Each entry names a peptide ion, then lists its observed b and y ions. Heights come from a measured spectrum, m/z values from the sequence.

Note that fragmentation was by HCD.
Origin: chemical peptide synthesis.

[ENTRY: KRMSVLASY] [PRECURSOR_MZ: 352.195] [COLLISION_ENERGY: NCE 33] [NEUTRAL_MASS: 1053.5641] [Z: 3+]
182.081, 100 y1
269.113, 12 y2
285.203, 4 b2
358.218, 5 b6²⁺
503.276, 12 b4
602.344, 34 b5
715.428, 20 b6
786.465, 11 b7

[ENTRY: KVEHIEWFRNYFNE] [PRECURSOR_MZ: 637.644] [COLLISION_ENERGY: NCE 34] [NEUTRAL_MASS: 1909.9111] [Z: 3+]
148.060, 100 y1
247.640, 6 b4²⁺
262.103, 34 y2
304.182, 5 b5²⁺
357.213, 13 b3
368.703, 19 b6²⁺
409.172, 2 y3
461.743, 5 b7²⁺
494.272, 60 b4
607.356, 19 b5
613.327, 9 b9²⁺
670.349, 36 b10²⁺
736.399, 12 b6
751.881, 54 b11²⁺
825.415, 26 b12²⁺
842.379, 8 y6
842.381, 8 y12²⁺
882.436, 15 b13²⁺
922.478, 3 b7
989.448, 5 y7
1175.527, 6 y8

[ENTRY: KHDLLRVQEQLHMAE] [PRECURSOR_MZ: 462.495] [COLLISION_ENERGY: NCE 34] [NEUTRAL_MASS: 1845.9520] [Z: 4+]
133.584, 1 b2²⁺
148.060, 100 y1
191.098, 5 b3²⁺
219.098, 13 y2
247.640, 1 b4²⁺
266.161, 8 b2
288.180, 2 b7³⁺
330.866, 1 b8³⁺
350.138, 2 y3
373.880, 2 b9³⁺
381.188, 8 b3
382.232, 2 b6²⁺
416.567, 2 b10³⁺
454.261, 4 b11³⁺
487.197, 5 y4
493.224, 1 y8²⁺
494.272, 24 b4
495.796, 12 b8²⁺
499.948, 25 b12³⁺
543.628, 3 b13³⁺
560.317, 23 b9²⁺
567.307, 3 b14³⁺
624.346, 26 b10²⁺
677.351, 4 y11²⁺
680.888, 42 b11²⁺
749.418, 11 b12²⁺
1119.627, 1 b9
1247.686, 1 b10

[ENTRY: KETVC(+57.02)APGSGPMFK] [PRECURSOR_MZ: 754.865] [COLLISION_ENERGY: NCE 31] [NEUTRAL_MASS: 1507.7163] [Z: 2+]
147.113, 20 y1
258.145, 19 b2
294.181, 22 y2
359.193, 30 b3
425.222, 2 y3
458.261, 9 b4
494.232, 2 b10²⁺
522.274, 13 y4
542.758, 4 b11²⁺
579.296, 13 y5
618.292, 6 b5
666.328, 6 y6
689.329, 23 b6
723.349, 12 y7
786.381, 3 b7
820.402, 100 y8
843.403, 2 b8
891.439, 31 y9
930.435, 3 b9
987.456, 13 b10
1051.470, 45 y10
1150.538, 17 y11
1215.550, 13 b12
1251.586, 31 y12
1362.618, 8 b13
1380.629, 16 y13

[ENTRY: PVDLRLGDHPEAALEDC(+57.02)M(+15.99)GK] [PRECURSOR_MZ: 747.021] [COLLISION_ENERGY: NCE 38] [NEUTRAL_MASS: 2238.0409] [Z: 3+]
147.113, 11 y1
197.128, 10 b2
204.134, 21 y2
312.155, 11 b3
351.170, 10 y3
433.740, 10 b8²⁺
502.270, 22 b9²⁺
511.200, 13 y4
550.796, 5 b10²⁺
581.341, 5 b5
615.317, 29 b11²⁺
626.227, 10 y5
650.836, 20 b12²⁺
686.354, 26 b13²⁺
742.896, 7 b14²⁺
755.270, 8 y6
807.418, 11 b15²⁺
864.931, 7 b16²⁺
866.473, 100 b8
939.391, 6 y8
1003.532, 56 b9
1010.428, 10 y9
1139.471, 2 y10

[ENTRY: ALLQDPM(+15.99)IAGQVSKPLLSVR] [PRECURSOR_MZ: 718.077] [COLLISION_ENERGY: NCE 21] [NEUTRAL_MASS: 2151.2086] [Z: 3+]
175.119, 1 y1
185.128, 45 b2
298.213, 36 b3
426.271, 17 b4
541.298, 26 b5
592.362, 8 y11²⁺
627.880, 8 y12²⁺
684.440, 8 y6
757.940, 3 y14²⁺
806.466, 100 y15²⁺
863.980, 94 y16²⁺
896.505, 3 b17²⁺
898.470, 2 b8
928.009, 86 y17²⁺
984.551, 42 y18²⁺

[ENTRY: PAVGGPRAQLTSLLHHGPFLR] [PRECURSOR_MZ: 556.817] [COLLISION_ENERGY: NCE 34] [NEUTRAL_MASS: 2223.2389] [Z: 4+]
169.097, 88 b2
175.119, 48 y1
268.166, 15 b3
288.203, 6 y2
325.187, 11 b4
363.706, 45 y6²⁺
432.235, 25 y7²⁺
474.275, 5 b10²⁺
488.777, 7 y8²⁺
532.324, 20 y4
545.319, 6 y9²⁺
568.315, 11 b12²⁺
588.835, 8 y10²⁺
589.346, 82 y5
634.027, 7 y17³⁺
653.034, 66 y18³⁺
686.057, 92 y19³⁺
706.399, 6 b8
709.736, 100 y20³⁺
726.405, 57 y6
863.464, 24 y7

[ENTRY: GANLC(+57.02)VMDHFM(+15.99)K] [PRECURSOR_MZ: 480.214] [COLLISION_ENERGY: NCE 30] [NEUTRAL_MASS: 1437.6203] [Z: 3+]
129.066, 69 b2
147.113, 32 y1
243.109, 27 b3
294.148, 28 y2
412.675, 16 y6²⁺
441.217, 27 y3
462.209, 48 y7²⁺
542.225, 100 y8²⁺
578.276, 24 y4
598.767, 36 y9²⁺
655.788, 30 y10²⁺
693.302, 24 y5
824.343, 78 y6
923.411, 50 y7
1083.442, 37 y8

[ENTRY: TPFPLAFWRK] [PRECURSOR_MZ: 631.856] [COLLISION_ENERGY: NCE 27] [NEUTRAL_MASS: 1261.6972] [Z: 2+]
147.113, 4 y1
199.108, 29 b2
303.214, 3 y2
346.176, 40 b3
410.745, 2 y6²⁺
443.229, 3 b4
459.271, 51 y7²⁺
489.293, 4 y3
532.806, 81 y8²⁺
556.313, 4 b5
558.803, 4 b9²⁺
581.332, 31 y9²⁺
627.350, 3 b6
636.362, 12 y4
707.399, 15 y5
774.419, 1 b7
820.483, 12 y6
917.536, 100 y7
1064.604, 25 y8
1116.599, 2 b9
1161.657, 1 y9

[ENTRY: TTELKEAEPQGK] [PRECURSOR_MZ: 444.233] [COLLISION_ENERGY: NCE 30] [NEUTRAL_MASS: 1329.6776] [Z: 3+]
147.113, 7 y1
203.103, 34 b2
204.134, 23 y2
215.126, 11 y4²⁺
315.166, 7 y6²⁺
332.145, 3 b3
332.193, 7 y3
387.206, 1 b7²⁺
429.246, 100 y4
443.735, 31 y8²⁺
445.229, 2 b4
500.277, 32 y9²⁺
558.288, 11 y5
564.798, 27 y10²⁺
573.324, 1 b5
615.322, 45 y11²⁺
629.325, 30 y6
702.367, 2 b6
758.368, 44 y7
773.404, 3 b7
886.463, 18 y8
902.447, 1 b8
999.547, 4 y9

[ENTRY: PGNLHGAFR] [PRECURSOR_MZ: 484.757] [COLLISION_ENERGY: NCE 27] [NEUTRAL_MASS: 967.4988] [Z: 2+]
155.081, 8 b2
175.119, 34 y1
269.124, 58 b3
294.156, 10 y5²⁺
350.698, 11 y6²⁺
382.208, 14 b4
407.720, 25 y7²⁺
436.230, 72 y8²⁺
450.246, 81 y4
519.267, 33 b5
587.305, 100 y5
700.389, 28 y6
871.453, 42 y8